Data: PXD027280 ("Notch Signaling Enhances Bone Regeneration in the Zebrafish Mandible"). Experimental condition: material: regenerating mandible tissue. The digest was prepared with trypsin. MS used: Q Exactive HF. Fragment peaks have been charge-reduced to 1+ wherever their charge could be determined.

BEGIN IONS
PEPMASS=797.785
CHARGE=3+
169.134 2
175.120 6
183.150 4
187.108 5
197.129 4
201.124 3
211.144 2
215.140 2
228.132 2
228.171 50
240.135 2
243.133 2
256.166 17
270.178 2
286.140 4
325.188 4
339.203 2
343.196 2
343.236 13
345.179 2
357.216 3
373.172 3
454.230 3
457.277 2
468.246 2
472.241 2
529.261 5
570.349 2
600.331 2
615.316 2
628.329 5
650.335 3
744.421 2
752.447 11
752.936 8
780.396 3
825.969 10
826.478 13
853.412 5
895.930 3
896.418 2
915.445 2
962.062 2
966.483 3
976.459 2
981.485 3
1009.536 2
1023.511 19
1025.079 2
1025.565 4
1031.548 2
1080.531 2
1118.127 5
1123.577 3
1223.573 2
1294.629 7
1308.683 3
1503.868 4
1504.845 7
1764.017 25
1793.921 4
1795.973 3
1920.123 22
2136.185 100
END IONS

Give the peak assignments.
169.134: internal-PV-CO; 183.150: internal-PL-CO; 187.108: internal-VS; 197.129: internal-PV; 211.144: internal-PL; 215.140: internal-EL-CO; 228.132: internal-LN; 228.171: a2; 243.133: internal-EL; 256.166: b2; 286.140: internal-EGV; 325.188: b3-H2O; 339.203: internal-PLQ; 343.196: b3; 343.236: y3; 373.172: internal-VSEG; 454.230: b4-H2O; 457.277: y4; 472.241: b4; 529.261: b5; 628.329: b6; 752.447: y13²⁺; 825.969: y14²⁺; 826.478: y14²⁺+i; 1118.127: y20²⁺; 1503.868: y13; 1764.017: y15; 1920.123: y17; 2136.185: y19

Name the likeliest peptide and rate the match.
(cam)-VVSEGVLFPLQRPNVELNPVK
Assignment confidence: 0.85
Competing matches: other 0.15

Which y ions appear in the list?
y3, y4, y13, y14, y15, y17, y19 and y20.

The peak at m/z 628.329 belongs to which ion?
m/z 628.329 corresponds to b6, i.e. the first 6 residues (VVSEGV), charge 1+.